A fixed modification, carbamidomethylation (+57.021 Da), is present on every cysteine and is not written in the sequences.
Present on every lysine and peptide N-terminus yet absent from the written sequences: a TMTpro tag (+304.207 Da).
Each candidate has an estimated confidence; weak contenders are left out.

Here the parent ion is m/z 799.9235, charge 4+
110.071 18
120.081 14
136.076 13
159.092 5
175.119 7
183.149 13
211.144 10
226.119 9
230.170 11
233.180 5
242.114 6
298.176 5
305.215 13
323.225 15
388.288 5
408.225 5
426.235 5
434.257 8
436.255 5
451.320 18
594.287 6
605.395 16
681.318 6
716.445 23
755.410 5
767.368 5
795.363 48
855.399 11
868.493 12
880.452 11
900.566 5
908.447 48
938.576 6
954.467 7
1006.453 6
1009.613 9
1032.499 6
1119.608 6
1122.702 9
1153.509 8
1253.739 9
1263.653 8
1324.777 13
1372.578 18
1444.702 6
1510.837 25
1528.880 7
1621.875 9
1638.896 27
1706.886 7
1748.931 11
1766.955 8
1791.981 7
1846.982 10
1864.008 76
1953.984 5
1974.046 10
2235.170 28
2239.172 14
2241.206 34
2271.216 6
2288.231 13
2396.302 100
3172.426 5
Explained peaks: [(120.08, "F immonium"), (175.12, "y_1"), (183.15, "int(IP-CO)"), (211.14, "int(IP)"), (226.12, "int(QP)"), (298.18, "int(PLS)"), (305.22, "cleaved tag"), (426.24, "int(PLSQ)"), (434.26, "b_1"), (594.29, "b_2"), (681.32, "b_3"), (767.37, "a_4"), (795.36, "b_4"), (880.45, "a_5"), (908.45, "b_5"), (938.58, "y_5"), (1009.61, "y_6"), (1122.70, "y_7"), (1253.74, "y_8"), (1324.78, "y_9"), (1510.84, "y_11"), (1621.88, "y_12-NH3"), (1638.90, "y_12"), (1748.93, "y_13-H2O"), (1766.96, "y_13"), (1846.98, "y_14-NH3"), (1864.01, "y_14"), (1974.05, "y_15-H2O"), (2271.22, "y_18-H2O")]
Proposed sequence: ECSNIPLSQPQQGEAMLASFKPR, probability 0.99
Modifications: only the fixed ones | Formula: C126[13C]14H228N34[15N]4O42S2 | Error: -0.5 ppm | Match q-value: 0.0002 | Precursor neutral mass: 3195.665 Da

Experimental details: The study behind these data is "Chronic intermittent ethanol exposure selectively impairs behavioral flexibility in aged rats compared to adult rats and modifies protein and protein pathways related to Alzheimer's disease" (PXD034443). The sample analysed here came from Rattus norvegicus. Experimental condition: material: hippocampus; time: young adult (8 weeks old at start); tmt mix: ethanol gavage and water gavage rats; fraction: 7. Digestion: trypsin. The measurements were made on Q Exactive HF.